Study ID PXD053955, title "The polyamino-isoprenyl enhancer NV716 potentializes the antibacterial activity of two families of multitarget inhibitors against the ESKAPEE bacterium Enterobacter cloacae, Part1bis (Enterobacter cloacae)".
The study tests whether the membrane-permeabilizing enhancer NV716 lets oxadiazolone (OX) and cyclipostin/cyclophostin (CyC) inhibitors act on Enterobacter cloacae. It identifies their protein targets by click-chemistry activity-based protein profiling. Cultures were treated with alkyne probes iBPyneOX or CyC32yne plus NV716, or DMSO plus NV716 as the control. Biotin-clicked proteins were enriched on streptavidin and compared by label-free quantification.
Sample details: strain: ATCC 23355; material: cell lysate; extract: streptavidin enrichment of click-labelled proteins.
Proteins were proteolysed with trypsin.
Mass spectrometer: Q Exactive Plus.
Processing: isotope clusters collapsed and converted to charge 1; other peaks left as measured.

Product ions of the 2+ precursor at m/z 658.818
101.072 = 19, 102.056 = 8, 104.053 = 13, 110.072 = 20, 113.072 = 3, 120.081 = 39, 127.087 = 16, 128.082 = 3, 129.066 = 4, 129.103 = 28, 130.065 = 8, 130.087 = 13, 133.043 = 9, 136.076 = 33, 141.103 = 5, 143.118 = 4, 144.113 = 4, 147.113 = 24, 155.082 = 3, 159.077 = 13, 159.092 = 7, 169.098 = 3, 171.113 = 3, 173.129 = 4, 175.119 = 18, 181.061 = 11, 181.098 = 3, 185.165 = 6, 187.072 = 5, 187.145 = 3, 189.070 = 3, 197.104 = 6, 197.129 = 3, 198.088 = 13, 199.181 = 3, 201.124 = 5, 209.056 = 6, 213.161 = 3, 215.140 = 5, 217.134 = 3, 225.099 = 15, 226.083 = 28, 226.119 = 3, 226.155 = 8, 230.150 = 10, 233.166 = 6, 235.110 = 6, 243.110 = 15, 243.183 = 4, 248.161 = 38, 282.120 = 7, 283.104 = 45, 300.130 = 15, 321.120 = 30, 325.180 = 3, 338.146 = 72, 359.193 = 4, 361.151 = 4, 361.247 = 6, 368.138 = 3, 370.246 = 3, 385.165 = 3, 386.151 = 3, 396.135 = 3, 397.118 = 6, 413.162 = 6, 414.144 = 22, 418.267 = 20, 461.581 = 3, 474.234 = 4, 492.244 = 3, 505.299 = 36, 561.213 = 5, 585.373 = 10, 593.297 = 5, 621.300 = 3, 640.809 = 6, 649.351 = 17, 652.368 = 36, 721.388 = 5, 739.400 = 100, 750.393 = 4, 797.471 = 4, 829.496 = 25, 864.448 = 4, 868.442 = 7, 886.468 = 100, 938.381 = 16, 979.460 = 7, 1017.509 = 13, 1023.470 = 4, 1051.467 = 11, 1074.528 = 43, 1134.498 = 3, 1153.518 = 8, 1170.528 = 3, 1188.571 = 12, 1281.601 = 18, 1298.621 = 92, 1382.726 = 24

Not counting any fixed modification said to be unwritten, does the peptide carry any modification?
No.

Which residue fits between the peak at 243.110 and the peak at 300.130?
Spacing 57.020 -> glycine (G), residue mass 57.021.

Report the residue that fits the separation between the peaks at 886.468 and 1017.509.
Spacing 131.041 -> methionine (M), residue mass 131.040.

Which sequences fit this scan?
QNGMFSFSGLTK, 99%

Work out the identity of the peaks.
101.072 -> a1 | 104.053 -> imm. M | 120.081 -> imm. F | 129.103 -> y1-H2O | 130.087 -> y1-NH3 | 143.118 -> internal-GL-CO | 147.113 -> y1 | 171.113 -> internal-GL | 187.145 -> internal-LT-CO | 189.070 -> internal-GM | 197.129 -> internal-LT-H2O | 215.140 -> internal-LT | 225.099 -> b2-H2O | 226.083 -> b2-NH3 | 230.150 -> y2-H2O | 235.110 -> internal-FS | 243.110 -> b2 | 248.161 -> y2 | 282.120 -> b3-H2O | 283.104 -> b3-NH3 | 300.130 -> b3 | 359.193 -> internal-SGLT | 361.247 -> y3 | 413.162 -> b4-H2O | 414.144 -> b4-NH3 | 418.267 -> y4 | 505.299 -> y5 | 561.213 -> b5-NH3 | 652.368 -> y6 | 721.388 -> y7-H2O | 739.400 -> y7 | 886.468 -> y8 | 938.381 -> b9-H2O | 1017.509 -> y9 | 1051.467 -> b10-H2O | 1074.528 -> y10 | 1170.528 -> b11 | 1188.571 -> y11